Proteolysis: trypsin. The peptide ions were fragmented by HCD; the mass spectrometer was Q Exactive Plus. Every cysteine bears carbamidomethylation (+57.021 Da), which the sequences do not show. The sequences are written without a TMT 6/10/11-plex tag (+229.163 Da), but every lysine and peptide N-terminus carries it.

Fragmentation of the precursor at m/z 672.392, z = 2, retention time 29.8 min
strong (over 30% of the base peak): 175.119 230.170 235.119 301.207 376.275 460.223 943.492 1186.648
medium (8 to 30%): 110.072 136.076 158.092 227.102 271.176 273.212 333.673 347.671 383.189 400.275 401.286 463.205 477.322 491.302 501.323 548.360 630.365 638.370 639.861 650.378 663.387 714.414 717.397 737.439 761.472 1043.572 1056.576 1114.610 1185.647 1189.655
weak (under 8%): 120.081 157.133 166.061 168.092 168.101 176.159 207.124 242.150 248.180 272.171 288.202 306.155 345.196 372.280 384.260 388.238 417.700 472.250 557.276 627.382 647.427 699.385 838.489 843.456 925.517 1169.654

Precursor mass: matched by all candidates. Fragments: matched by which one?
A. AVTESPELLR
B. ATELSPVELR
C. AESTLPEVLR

Option A.

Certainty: confident, 99%
Peak labels: y1-NH3 at 158.092; y1 at 175.119; intact tag at 230.170; y2-NH3 at 271.176; a1 at 273.212; y2 at 288.202; b1 at 301.207; a2 at 372.280; y3-NH3 at 384.260; b2 at 400.275; y3 at 401.286; b3 at 501.323; y5 at 627.382; b4 at 630.365; p-H2O 2+ at 663.387; b5-H2O at 699.385; y6 at 714.414; b5 at 717.397; y7 at 843.456; b7 at 943.492; y9 at 1043.572; b8 at 1056.576; b9 at 1169.654